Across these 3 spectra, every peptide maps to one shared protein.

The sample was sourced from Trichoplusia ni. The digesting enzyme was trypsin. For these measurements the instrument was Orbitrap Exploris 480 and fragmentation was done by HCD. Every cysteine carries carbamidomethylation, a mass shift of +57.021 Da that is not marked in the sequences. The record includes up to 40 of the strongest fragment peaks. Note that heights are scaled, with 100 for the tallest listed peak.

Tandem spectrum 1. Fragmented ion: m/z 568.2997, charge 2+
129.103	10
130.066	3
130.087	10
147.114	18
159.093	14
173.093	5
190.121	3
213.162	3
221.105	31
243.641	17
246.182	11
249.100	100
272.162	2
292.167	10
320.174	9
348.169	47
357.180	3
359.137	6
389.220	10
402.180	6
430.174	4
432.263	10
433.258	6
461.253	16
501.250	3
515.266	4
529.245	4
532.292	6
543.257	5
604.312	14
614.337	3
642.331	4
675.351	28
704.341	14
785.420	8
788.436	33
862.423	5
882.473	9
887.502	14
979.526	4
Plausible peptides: {"[Gln->pyro-Glu]-QHVLAGDWVK": "99%"}
Peaks accounted for: [(147.11, "y1"), (246.18, "y2"), (432.26, "y3"), (604.31, "y5"), (675.35, "y6"), (788.44, "y7"), (887.50, "y8"), (249.10, "b2"), (348.17, "b3"), (461.25, "b4"), (532.29, "b5"), (704.34, "b7"), (129.10, "y1-H2O"), (130.09, "y1-NH3"), (515.27, "b5-NH3"), (221.11, "a2"), (320.17, "a3"), (433.26, "a4"), (213.16, "internal VL"), (357.18, "internal LAGD"), (359.14, "internal GDW"), (430.17, "internal AGDW"), (159.09, "W immonium")]

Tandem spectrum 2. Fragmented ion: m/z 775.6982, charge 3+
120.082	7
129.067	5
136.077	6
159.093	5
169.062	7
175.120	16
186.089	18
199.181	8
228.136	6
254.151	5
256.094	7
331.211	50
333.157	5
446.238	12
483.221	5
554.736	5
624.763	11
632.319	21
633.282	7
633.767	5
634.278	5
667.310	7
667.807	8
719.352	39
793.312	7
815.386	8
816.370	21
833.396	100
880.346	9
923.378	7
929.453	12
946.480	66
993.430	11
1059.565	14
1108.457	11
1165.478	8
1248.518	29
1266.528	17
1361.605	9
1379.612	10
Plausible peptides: {"GQFYHCSIDGTLINSWDGVR": "99%"}
Peaks accounted for: [(175.12, "y1"), (331.21, "y3"), (446.24, "y4"), (632.32, "y5"), (719.35, "y6"), (833.40, "y7"), (946.48, "y8"), (1059.57, "y9"), (186.09, "b2"), (333.16, "b3"), (633.28, "b5"), (793.31, "b6"), (880.35, "b7"), (993.43, "b8"), (1108.46, "b9"), (554.74, "b9 2+"), (1165.48, "b10"), (1266.53, "b11"), (633.77, "b11 2+"), (1379.61, "b12"), (815.39, "y7-H2O"), (816.37, "y7-NH3"), (929.45, "y8-NH3"), (169.06, "b2-NH3"), (1248.52, "b11-H2O"), (624.76, "b11-H2O 2+"), (1361.61, "b12-H2O"), (228.14, "internal IN"), (120.08, "F immonium"), (136.08, "Y immonium"), (159.09, "W immonium")]

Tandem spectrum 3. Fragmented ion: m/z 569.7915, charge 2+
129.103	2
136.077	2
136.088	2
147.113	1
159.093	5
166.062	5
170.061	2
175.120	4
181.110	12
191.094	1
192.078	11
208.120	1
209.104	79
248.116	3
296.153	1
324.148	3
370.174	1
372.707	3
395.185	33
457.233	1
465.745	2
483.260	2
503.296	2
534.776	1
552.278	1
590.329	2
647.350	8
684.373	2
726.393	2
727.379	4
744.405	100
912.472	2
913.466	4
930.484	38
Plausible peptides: {"AHWPGSGALSR": "99%"}
Peaks accounted for: [(175.12, "y1"), (503.30, "y5"), (590.33, "y6"), (647.35, "y7"), (744.41, "y8"), (372.71, "y8 2+"), (930.48, "y9"), (465.75, "y9 2+"), (209.10, "b2"), (395.19, "b3"), (726.39, "y8-H2O"), (727.38, "y8-NH3"), (912.47, "y9-H2O"), (913.47, "y9-NH3"), (457.23, "y9-NH3 2+"), (191.09, "b2-H2O"), (181.11, "a2"), (296.15, "internal HW-CO"), (324.15, "internal HW"), (370.17, "internal PGSGA"), (483.26, "internal PGSGAL"), (159.09, "W immonium")]

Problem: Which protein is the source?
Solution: WD repeat-containing protein 26 (LOC113497806, A0A7E5VZ16).

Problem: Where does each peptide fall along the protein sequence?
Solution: QHVLAGDWVK (78-87), AHWPGSGALSR (171-181), GQFYHCSIDGTLINSWDGVR (373-392).

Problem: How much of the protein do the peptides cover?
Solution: The coverage comes to 41 of 553 residues, or 7%.